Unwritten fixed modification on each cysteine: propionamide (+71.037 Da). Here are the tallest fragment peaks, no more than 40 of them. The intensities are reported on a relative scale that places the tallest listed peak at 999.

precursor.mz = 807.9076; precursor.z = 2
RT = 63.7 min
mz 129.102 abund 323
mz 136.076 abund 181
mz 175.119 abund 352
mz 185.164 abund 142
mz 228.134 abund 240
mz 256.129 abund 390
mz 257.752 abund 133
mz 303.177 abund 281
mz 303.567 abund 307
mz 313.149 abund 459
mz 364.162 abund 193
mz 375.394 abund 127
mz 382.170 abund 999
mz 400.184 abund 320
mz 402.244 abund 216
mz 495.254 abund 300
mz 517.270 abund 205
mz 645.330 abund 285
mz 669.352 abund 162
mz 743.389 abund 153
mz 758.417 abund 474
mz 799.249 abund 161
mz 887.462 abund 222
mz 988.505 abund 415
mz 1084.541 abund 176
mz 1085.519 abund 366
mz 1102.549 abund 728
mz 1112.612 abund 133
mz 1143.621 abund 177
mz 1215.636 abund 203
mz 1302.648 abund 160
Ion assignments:
y1 +R 175.119
y2 +Q 303.177
y3 +V 402.244
y4 +D 517.270
y5 +Q 645.330
y6 +L 758.417
y7 +E 887.462
y8 +T 988.505
y9 +N 1102.549
y10 +I 1215.636
y11 +S 1302.648
b2 +[Formyl]-NL 256.129
b3 +G 313.149
b4 +S 400.184
y9-H2O 1084.541
y9-NH3 1085.519
b4-H2O 382.170
b5-H2O 495.254
a2 228.134
Possible identities:
1) [Formyl]-NLGSINTELQDVQR [very likely, 90%]
Modifications: formylation on the N-terminus | Elemental formula: C66H111N21O26 | Calculated mass: 1613.8009 Da | Error: -0.2 ppm | Cleavages seen: 12 of 13 | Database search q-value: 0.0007 | Residues the ladder does not order: N1-L2

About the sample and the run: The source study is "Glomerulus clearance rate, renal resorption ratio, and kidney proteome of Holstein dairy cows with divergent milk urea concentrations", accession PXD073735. The sample derives from Bos taurus. Recorded for this sample: strain: German Holstein; material: kidney cortex and medulla; medium: total mixed ration, 15% crude protein. Protein cleavage by trypsin. Instrument used: Q Exactive HF.